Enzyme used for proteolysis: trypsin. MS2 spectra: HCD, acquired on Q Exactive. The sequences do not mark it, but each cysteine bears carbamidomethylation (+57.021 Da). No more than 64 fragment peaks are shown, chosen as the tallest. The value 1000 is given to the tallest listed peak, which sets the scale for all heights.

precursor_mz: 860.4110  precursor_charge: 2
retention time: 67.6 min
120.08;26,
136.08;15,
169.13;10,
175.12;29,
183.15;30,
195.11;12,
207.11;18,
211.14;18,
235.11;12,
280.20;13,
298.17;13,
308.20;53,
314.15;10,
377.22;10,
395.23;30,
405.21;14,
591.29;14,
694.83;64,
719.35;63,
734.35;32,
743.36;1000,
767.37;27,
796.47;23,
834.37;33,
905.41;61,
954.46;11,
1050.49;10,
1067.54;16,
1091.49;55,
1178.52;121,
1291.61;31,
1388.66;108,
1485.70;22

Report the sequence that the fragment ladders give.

Precursor: m/z 860.4110; charge: 2+; neutral mass: 1718.807 Da.

y fragments, read from the C-terminus, starting with one water and one proton (19.018):
y1 175.12: +156.10 = R
y3 405.21: +230.09 = a mass that would fit E + T, or M + V
y4 591.29: +186.08 = W
y5 719.35: +128.06 = Q
y6 834.37: +115.02 = D
y7 905.41: +71.04 = A
y8 1091.49: +186.08 = W
y9 1178.52: +87.03 = S
y10 1291.61: +113.09 = L/I
y11 1388.66: +97.05 = P
y12 1485.70: +97.04 = P
From the last y ion up to MH+: 234.11 = a mass that would fit A + Y, or F + S, or H + P

Result: {234.11}PPLSWADQW{230.09}R, incomplete where a mass is shown. I and L are not distinguished.

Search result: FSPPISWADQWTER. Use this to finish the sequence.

FS accounts for the 234.11 gap (calc. 234.100).
TE accounts for the 230.09 gap (calc. 230.090).
The peptide's calculated mass is 1718.805 Da.

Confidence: high, 99%
Fragment ions: 120.08 = Imm-F; 175.12 = y1; 183.15 = internal-PI-CO; 195.11 = internal-PP; 207.11 = a2; 211.14 = internal-PI; 235.11 = b2; 298.17 = internal-PIS; 308.20 = internal-PPI; 314.15 = b3-H2O; 395.23 = internal-SPPI; 405.21 = y3; 591.29 = y4; 694.83 = y11^2+; 719.35 = y5; 734.35 = y12-H2O^2+; 743.36 = y12^2+; 834.37 = y6; 905.41 = y7; 1091.49 = y8; 1178.52 = y9; 1291.61 = y10; 1388.66 = y11; 1485.70 = y12